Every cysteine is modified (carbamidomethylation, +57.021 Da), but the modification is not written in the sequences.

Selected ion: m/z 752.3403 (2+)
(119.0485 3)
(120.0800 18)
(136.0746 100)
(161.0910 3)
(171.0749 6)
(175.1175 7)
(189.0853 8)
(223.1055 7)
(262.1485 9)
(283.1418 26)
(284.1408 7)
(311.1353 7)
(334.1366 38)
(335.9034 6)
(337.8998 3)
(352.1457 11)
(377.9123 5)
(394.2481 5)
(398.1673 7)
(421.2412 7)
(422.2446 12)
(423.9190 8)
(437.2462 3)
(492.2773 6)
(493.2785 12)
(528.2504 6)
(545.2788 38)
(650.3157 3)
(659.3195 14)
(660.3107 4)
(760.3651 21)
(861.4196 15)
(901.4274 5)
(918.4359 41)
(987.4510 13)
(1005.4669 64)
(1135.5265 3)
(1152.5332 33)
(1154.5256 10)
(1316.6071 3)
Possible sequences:
1. TSYFSGTTNPWSR: 0.99
Formula: C67H94N18O22
Monoisotopic mass: 1502.6790 Da
Share of listed intensity explained: 81%
Protein match: Testis-expressed protein 13A (TEX13A, Q9BXU3)
Residues: 274-286
Residues the ladder does not order: T1-S2, P10-W11
Peaks accounted for:
  120.0800 imm F
  136.0746 imm Y
  161.0910 a2
  171.0749 b2-H2O
  175.1175 y1
  189.0853 b2
  262.1485 y2
  283.1418 int(YF-CO)
  311.1353 int(YF)
  334.1366 b3-H2O
  352.1457 b3
  398.1673 int(SYF)
  528.2504 y4-NH3
  545.2788 y4
  659.3195 y5
  760.3651 y6
  861.4196 y7
  918.4359 y8
  987.4510 y9-H2O
  1005.4669 y9
  1152.5332 y10

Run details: Sample source (organism): Homo sapiens. Precursors were fragmented using HCD.